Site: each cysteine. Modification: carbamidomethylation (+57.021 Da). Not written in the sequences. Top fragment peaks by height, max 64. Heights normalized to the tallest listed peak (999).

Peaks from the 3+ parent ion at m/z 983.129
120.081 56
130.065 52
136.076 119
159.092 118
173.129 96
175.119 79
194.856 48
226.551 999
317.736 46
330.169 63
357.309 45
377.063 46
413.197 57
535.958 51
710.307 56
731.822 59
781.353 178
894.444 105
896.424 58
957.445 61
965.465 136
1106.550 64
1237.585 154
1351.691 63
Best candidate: TVEFQWYSAEEGGLLGSQAIAQDYER [90%]
Share of listed intensity explained: 41% | Cleavages seen: 7 of 25 | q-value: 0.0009 | Source protein: Peptide hydrolase (FOMPIDRAFT_1115220, S8FQM2)
Explained peaks:
  781.353 y6
  1237.585 y11
  965.465 y8
  136.076 immonium Y
  159.092 immonium W
  894.444 y7
  173.129 a2
  175.119 y1
  330.169 b3
  120.081 immonium F
  710.307 y5

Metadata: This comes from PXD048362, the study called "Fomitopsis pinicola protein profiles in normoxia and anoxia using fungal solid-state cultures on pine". Organism: Fomitopsis pinicola. The digesting enzyme was trypsin. The instrument was Orbitrap Exploris 480.